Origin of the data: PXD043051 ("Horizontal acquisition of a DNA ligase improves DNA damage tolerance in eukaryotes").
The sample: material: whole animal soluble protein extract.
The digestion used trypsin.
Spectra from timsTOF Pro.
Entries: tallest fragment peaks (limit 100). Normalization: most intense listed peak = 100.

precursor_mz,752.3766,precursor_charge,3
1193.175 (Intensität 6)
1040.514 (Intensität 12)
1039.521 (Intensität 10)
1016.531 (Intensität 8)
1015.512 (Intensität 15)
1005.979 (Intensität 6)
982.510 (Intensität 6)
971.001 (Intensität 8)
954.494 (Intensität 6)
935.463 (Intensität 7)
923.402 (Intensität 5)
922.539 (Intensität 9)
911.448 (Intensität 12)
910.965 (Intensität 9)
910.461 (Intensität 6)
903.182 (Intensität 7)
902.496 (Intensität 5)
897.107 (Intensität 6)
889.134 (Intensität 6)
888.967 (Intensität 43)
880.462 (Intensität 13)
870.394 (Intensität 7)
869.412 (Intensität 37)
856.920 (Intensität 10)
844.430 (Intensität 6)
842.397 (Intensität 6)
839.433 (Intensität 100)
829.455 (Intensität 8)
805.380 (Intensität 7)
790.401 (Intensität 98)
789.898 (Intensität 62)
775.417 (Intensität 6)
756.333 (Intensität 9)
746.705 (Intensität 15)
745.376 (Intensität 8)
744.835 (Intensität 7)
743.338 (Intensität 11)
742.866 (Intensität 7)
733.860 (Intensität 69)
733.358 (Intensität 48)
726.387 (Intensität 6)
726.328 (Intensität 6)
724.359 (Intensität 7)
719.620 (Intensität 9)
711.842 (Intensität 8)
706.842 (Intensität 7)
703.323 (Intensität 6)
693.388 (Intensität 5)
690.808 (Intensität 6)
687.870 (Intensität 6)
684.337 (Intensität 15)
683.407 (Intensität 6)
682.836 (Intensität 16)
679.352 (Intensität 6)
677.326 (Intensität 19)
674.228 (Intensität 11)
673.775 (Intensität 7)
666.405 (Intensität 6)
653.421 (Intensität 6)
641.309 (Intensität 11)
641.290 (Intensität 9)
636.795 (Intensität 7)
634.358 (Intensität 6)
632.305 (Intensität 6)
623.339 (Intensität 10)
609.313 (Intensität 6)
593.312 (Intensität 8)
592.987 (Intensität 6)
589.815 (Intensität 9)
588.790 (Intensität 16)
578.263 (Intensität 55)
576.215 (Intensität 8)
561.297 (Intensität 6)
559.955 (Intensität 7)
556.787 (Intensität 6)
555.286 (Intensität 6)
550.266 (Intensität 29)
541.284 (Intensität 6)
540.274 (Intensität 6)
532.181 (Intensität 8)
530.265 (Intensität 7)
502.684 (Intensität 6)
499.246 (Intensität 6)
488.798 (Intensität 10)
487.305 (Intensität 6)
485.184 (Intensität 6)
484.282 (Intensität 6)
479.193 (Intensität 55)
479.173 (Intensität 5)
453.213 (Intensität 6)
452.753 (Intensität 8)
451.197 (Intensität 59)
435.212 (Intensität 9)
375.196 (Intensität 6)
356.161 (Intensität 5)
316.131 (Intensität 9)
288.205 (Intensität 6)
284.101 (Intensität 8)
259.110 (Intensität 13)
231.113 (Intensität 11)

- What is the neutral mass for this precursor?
  Using (m/z − 1.00728) × 3, the mass is 2254.108 Da.

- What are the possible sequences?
  (-17.03)-QFGYVVLTTSHGILDHEEAR [almost certain, 99%]

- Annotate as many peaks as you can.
  231.113: a2 | 259.110: b2 | 316.131: b3 | 375.196: y3 | 435.212: y7^2+ | 451.197: a4 | 479.193: b4 | 550.266: a5 | 578.263: b5 | 588.790: y10^2+ | 632.305: y11^2+ | 641.309: y5 | 677.326: b6 | 682.836: y12^2+ | 724.359: y13-H2O^2+ | 733.358: y13^2+ | 733.860: y13^2+ isotope | 746.705: prec-NH3^3+ | 756.333: y6 | 789.898: y14^2+ | 790.401: b7 | 839.433: y15^2+ | 869.412: y7 | 880.462: y16-NH3^2+ | 888.967: y16^2+ | 982.510: y8 | 1039.521: y9

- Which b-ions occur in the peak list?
  b2, b3, b4, b5, b6 and b7.

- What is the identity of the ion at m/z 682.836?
  The peak at m/z 682.836 is y12^2+: the last 12 residues (TSHGILDHEEAR), charge 2+.

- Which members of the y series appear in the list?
  y3, y5, y6, y7, y8, y9, y10, y11, y12, y13, y14, y15 and y16.

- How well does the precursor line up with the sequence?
  The deviation from the calculated m/z of 752.3746 is +2.7 ppm.